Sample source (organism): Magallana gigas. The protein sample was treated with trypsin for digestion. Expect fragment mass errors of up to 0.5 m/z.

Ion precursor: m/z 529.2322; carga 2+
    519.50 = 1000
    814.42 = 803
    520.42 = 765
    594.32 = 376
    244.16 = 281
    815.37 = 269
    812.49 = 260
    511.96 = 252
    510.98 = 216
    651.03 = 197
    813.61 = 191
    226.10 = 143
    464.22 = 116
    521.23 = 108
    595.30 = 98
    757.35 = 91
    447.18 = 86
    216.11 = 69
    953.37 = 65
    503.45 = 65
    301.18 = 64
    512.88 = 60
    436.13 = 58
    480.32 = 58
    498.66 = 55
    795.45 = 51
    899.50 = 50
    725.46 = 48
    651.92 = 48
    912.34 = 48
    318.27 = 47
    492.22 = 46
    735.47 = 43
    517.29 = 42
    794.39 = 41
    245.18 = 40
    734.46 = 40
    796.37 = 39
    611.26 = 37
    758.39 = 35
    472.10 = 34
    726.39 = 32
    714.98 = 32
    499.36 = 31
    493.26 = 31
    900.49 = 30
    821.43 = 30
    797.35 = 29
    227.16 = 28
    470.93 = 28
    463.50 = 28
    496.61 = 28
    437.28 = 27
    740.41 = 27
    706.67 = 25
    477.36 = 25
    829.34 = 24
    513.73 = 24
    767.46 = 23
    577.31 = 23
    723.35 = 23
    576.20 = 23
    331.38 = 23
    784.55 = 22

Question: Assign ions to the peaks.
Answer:
318.27	y3
594.32	y5
757.35	y6
814.42	y7
244.16	b2
464.22	b4
611.26	b5
577.31	y5-NH3
226.10	b2-H2O
723.35	b6-NH3
216.11	a2
447.18	y4 or b4-NH3
595.30	y5+i
758.39	y6+i
815.37	y7+i

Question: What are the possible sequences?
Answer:
1. NEGYFEGNK, confident

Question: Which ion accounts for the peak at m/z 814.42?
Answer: The peak at m/z 814.42 belongs to y7, i.e. the last 7 residues (GYFEGNK), charge 1+.

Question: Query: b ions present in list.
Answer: b2, b4 and b5.

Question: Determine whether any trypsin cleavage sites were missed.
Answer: Missed cleavages: none.

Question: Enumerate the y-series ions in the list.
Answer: y3, y5, y6 and y7.